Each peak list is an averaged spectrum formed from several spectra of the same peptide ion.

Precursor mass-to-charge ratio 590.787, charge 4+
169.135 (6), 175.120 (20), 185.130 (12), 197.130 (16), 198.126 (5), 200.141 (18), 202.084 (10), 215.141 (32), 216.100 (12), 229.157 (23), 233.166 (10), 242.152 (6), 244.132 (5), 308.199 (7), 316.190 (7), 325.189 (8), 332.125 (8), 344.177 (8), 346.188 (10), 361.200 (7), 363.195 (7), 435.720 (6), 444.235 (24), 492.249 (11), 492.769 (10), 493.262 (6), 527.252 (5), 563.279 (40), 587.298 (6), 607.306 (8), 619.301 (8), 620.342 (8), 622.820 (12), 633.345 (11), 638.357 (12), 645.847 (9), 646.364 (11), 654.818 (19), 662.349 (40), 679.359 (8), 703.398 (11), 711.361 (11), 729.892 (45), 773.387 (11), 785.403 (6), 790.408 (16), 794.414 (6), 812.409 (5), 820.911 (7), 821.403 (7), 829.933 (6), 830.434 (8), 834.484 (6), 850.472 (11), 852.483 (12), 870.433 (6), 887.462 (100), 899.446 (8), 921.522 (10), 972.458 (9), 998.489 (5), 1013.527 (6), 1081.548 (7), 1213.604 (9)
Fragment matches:
m/z 175.120: y1
m/z 361.200: y2
m/z 563.279: y4
m/z 662.349: y5
m/z 790.408: y6
m/z 887.462: y7
m/z 444.235: y7^2
m/z 242.152: b3
m/z 812.409: b8
m/z 899.446: b9
m/z 344.177: y2-NH3
m/z 773.387: y6-NH3
m/z 870.433: y7-NH3
m/z 435.720: y7-NH3^2
m/z 998.489: y8-NH3
m/z 1081.548: b11-H2O
m/z 325.189: PQV internal
Best match: AGLGYVHNSLSN[Deamidated]MQPQVAMWR (probable, 90%)
Mods: deamidation on N12
Formula: C103H158N30O30S2
Calculated monoisotopic mass: 2359.1202 Da
Share of listed intensity explained: 39%
Backbone bonds with an ion: 9 of 20
Source protein: Outer membrane protein assembly factor BamA (bamA, P0A940)
Order not fixed by the main ion series: A1-L3, G4-N8, L10-Q14, A18-M19

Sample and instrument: The sample was sourced from Escherichia coli. Acquired with HCD fragmentation.